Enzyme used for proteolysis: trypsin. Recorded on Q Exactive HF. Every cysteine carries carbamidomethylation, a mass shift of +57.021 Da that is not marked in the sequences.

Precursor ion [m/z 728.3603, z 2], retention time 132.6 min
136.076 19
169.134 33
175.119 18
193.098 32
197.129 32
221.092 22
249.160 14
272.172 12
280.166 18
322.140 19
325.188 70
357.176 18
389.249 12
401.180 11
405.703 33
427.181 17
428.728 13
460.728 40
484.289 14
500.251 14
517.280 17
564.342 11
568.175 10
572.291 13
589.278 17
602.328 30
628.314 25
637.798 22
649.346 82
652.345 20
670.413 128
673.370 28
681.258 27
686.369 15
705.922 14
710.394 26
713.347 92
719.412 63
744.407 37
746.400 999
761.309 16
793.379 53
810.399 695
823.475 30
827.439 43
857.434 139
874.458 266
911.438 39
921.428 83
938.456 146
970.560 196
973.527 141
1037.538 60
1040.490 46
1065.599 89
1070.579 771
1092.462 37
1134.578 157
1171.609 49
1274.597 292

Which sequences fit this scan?
GYTPVQPPFFM(ox)R
Match confidence: 0.99

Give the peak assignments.
175.12 (y1 +R); 713.35 (y5); 810.40 (y6 +P); 405.70 (y6^2+); 938.46 (y7 +Q); 221.09 (b2 +GY); 322.14 (b3 +T); 649.35 (y5-CH4SO); 746.40 (y6-CH4SO); 793.38 (y6-NH3); 874.46 (y7-CH4SO); 921.43 (y7-NH3); 973.53 (y8-CH4SO); 1070.58 (y9-CH4SO); 401.18 (b4-H2O); 500.25 (b5-H2O); 628.31 (b6-H2O); 193.10 (a2); 325.19 (int. PVQ); 136.08 (Imm-Y)

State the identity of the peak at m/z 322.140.
m/z 322.140 represents b3, namely the first 3 residues (GYT), charge 1+.